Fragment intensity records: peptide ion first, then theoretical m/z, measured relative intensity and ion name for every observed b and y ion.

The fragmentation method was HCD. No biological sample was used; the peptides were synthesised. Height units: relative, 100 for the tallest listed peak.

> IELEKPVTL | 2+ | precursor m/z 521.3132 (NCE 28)
"132.102","15" = y1
"233.150","23" = y2
"243.134","94" = b2
"356.218","7" = b3
"400.250","5" = y7(2+)
"405.242","1" = b7(2+)
"429.271","33" = y4
"455.766","2" = b8(2+)
"464.771","1" = y8(2+)
"485.261","4" = b4
"557.366","18" = y5
"613.356","2" = b5
"686.408","25" = y6
"799.492","100" = y7
"809.477","13" = b7
"910.524","19" = b8
"928.535","35" = y8

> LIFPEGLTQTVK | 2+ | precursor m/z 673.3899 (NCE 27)
"147.113","2" = y1
"227.175","47" = b2
"246.181","1" = y2
"347.229","1" = y3
"374.244","9" = b3
"438.245","1" = y8(2+)
"471.297","1" = b4
"475.287","1" = y4
"486.772","70" = y9(2+)
"560.306","100" = y10(2+)
"576.335","4" = y5
"600.339","1" = b5
"657.361","1" = b6
"689.419","1" = y6
"746.441","10" = y7
"770.445","1" = b7
"875.483","9" = y8
"972.536","78" = y9
"1119.604","29" = y10
"1232.688","1" = y11

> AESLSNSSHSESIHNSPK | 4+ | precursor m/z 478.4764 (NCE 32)
"147.113","5" = y1
"201.087","36" = b2
"244.166","20" = y2
"288.119","6" = b3
"291.653","5" = y5(2+)
"331.198","8" = y3
"391.711","1" = y7(2+)
"437.209","4" = y12(3+)
"445.241","13" = y4
"475.224","1" = y13(3+)
"499.749","1" = y9(2+)
"504.234","13" = y14(3+)
"541.929","4" = y15(3+)
"568.278","17" = y10(2+)
"570.940","2" = y16(3+)
"582.299","15" = y5
"602.278","1" = b6
"611.794","13" = y11(2+)
"655.310","21" = y12(2+)
"695.383","2" = y6
"712.332","19" = y13(2+)
"755.848","100" = y14(2+)
"782.416","8" = y7
"812.390","5" = y15(2+)
"911.458","7" = y8
"998.490","18" = y9
"1135.549","4" = y10
"1222.581","1" = y11

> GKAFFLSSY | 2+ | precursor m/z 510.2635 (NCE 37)
"182.081","100" = y1
"186.124","16" = b2
"257.161","7" = b3
"269.113","50" = y2
"356.145","5" = y3
"404.229","11" = b4
"469.229","1" = y4
"551.298","15" = b5
"664.382","7" = b6
"751.414","3" = b7
"838.446","1" = b8

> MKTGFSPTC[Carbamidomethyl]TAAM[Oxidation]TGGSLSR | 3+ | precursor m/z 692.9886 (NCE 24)
"175.119","9" = y1
"260.143","16" = b2
"260.148","16" = y5(2+)
"262.151","6" = y2
"339.182","8" = y7(2+)
"361.190","5" = b3
"375.235","4" = y3
"412.700","15" = y8(2+)
"448.219","18" = y9(2+)
"462.267","8" = y4
"483.737","5" = y10(2+)
"519.289","20" = y5
"534.261","7" = y11(2+)
"556.249","5" = b10(2+)
"565.280","16" = b5
"576.310","81" = y6
"591.768","18" = b11(2+)
"614.276","12" = y12(2+)
"627.286","19" = b12(2+)
"652.312","24" = b6
"677.358","100" = y7
"700.804","18" = b13(2+)
"713.327","39" = y14(2+)
"751.328","9" = b14(2+)
"756.843","20" = y15(2+)
"824.393","54" = y8
"850.413","7" = b8
"895.430","57" = y9
"909.411","7" = y18(2+)
"966.467","20" = y10
"973.459","3" = y19(2+)
"1010.443","7" = b9
"1067.515","12" = y11
"1111.491","7" = b10
"1182.528","17" = b11
"1253.565","17" = b12

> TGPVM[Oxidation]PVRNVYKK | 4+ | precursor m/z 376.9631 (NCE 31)
"147.113","41" = y1
"159.076","28" = b2
"256.129","9" = b3
"275.208","16" = y2
"335.206","4" = y8(3+)
"355.198","28" = b4
"384.218","2" = y9(3+)
"404.245","5" = y6(2+)
"417.241","4" = y10(3+)
"438.271","15" = y3
"449.592","23" = y11(3+)
"453.780","6" = y7(2+)
"468.599","3" = y12(3+)
"502.306","100" = y8(2+)
"575.824","33" = y9(2+)
"625.358","25" = y10(2+)
"651.382","1" = y5
"807.484","1" = y6
"1003.605","7" = y8

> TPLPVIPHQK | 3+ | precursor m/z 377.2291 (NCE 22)
"147.113","8" = y1
"199.108","16" = b2
"255.145","46" = y4(2+)
"275.171","7" = y2
"312.192","16" = b3
"409.245","4" = b4
"409.748","100" = y7(2+)
"412.230","10" = y3
"466.290","28" = y8(2+)
"508.313","68" = b5
"509.283","94" = y4
"514.816","12" = y9(2+)
"622.367","11" = y5
"818.488","14" = y7

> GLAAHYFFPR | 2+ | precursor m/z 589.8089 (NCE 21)
"171.113","16" = b2
"175.119","5" = y1
"242.150","52" = b3
"272.172","25" = y2
"313.187","18" = b4
"419.240","24" = y3
"433.719","71" = y6(2+)
"450.246","44" = b5
"469.238","59" = y7(2+)
"504.756","100" = y8(2+)
"561.298","7" = y9(2+)
"566.309","44" = y4
"613.309","31" = b6
"729.372","75" = y5
"760.378","18" = b7
"866.431","57" = y6
"907.446","17" = b8
"937.468","29" = y7
"1004.499","3" = b9
"1008.505","14" = y8

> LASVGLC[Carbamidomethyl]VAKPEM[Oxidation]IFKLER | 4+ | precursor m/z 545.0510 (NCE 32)
"175.119","10" = y1
"185.128","23" = b2
"272.160","4" = b3
"346.708","1" = y5(2+)
"417.246","3" = y3
"476.768","1" = y7(2+)
"492.946","1" = y12(3+)
"541.289","3" = y8(2+)
"545.341","100" = y4
"546.290","13" = y13(3+)
"583.984","5" = y14(3+)
"589.816","12" = y9(2+)
"602.992","31" = y15(3+)
"625.347","2" = b17(3+)
"636.014","10" = y16(3+)
"653.863","7" = y10(2+)
"665.025","14" = y17(3+)
"668.362","4" = b18(3+)
"686.852","2" = b13(2+)
"688.704","6" = y18(3+)
"689.382","17" = y11(2+)
"692.409","4" = y5
"738.916","10" = y12(2+)
"818.931","19" = y13(2+)
"875.473","4" = y14(2+)
"903.984","16" = y15(2+)
"1178.624","5" = y9

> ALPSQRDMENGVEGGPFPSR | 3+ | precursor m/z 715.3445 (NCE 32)
"175.119","13" = y1
"185.128","15" = b2
"302.166","11" = y5(2+)
"330.677","4" = y6(2+)
"359.204","34" = y3
"506.272","6" = y4
"600.277","4" = b11(2+)
"603.325","28" = y5
"660.346","20" = y6
"717.368","68" = y7
"846.410","77" = y8
"899.440","4" = b8
"931.926","13" = y17(2+)
"945.479","5" = y9
"980.453","100" = y18(2+)
"1002.500","8" = y10
"1028.483","5" = b9
"1116.543","6" = y11
"1199.547","7" = b11
"1298.616","4" = b12

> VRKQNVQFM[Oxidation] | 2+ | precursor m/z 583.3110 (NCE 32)
"166.053","100" = y1
"256.177","5" = b2
"313.122","56" = y2
"363.224","4" = b6(2+)
"384.272","5" = b3
"427.254","6" = b7(2+)
"441.180","7" = y3
"500.788","13" = b8(2+)
"512.330","6" = b4
"626.373","17" = b5
"725.442","24" = b6
"853.500","67" = b7
"1000.569","19" = b8